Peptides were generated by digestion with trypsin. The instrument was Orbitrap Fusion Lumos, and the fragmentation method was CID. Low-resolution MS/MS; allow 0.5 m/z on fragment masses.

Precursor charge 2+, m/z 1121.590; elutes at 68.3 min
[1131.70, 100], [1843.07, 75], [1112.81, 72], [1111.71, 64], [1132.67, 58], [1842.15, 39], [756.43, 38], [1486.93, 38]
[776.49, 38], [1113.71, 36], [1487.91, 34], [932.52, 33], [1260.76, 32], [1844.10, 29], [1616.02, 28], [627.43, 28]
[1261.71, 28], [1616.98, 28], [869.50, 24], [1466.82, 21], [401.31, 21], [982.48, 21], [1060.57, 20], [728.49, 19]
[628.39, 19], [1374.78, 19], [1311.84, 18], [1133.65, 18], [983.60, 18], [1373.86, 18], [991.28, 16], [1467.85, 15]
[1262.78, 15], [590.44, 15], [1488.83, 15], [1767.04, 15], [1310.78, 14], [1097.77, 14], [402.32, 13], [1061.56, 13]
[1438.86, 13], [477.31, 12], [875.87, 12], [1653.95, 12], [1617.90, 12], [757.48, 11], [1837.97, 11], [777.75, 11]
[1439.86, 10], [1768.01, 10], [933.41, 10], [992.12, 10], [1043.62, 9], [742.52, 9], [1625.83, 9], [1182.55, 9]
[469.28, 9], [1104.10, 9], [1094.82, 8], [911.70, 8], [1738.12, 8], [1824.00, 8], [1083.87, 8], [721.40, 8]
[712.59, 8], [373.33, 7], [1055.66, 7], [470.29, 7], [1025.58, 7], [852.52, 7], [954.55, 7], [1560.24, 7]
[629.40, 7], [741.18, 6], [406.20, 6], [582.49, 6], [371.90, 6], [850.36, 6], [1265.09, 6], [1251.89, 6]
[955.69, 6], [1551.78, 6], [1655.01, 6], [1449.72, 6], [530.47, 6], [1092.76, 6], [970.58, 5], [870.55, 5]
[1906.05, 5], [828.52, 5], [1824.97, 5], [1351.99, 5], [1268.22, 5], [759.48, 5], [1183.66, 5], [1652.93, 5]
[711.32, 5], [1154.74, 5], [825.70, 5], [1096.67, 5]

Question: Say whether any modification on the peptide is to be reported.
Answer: The answer is no.

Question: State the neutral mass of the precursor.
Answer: Taking the proton mass 1.00728 off the m/z and then multiplying by 2 gives 2241.165 Da.

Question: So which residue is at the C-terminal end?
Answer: The residue is arginine (R).

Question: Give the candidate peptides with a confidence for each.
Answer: {"LMRPEELLEAQGVWLASSGR": "99%"}

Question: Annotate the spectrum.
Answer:
y4: 406.20
y5: 477.31
y6: 590.44
y7: 776.49
y9: 932.52
y10: 1060.57
y11: 1131.70
y12: 1260.76
y13: 1373.86
y14: 1486.93
y15: 1616.02
y17: 1842.15
b3: 401.31
b5: 627.43
b6: 756.43
b7: 869.50
b8: 982.48
b9: 1111.71
b10: 1182.55
b11: 1310.78
b13: 1466.82
b14: 1652.93
y7-NH3: 759.48
y10-NH3: 1043.62
y17-H2O: 1824.00
b7-NH3: 852.52
b13-NH3: 1449.72
b17-H2O: 1906.05
a3: 373.33
a6: 728.49
a8: 954.55
a10: 1154.74
a13: 1438.86
prec-H2O++: 1112.81
b6 M+1: 757.48
b7 M+1: 870.55
y9 M+1: 933.41
y10 M+1: 1061.56
y11 M+1: 1132.67
b10 M+1: 1183.66
y12 M+1: 1261.71
y13 M+1: 1374.78
b13 M+1: 1467.85
y14 M+1: 1487.91
y15 M+1: 1616.98

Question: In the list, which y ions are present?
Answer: y4, y5, y6, y7, y9, y10, y11, y12, y13, y14, y15 and y17.

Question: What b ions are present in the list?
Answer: b3, b5, b6, b7, b8, b9, b10, b11, b13 and b14.

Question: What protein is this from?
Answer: Aminotransferase, class IV (H641_02828, U1FD50), residues 306 to 325; number of other genes with the same peptide: 1.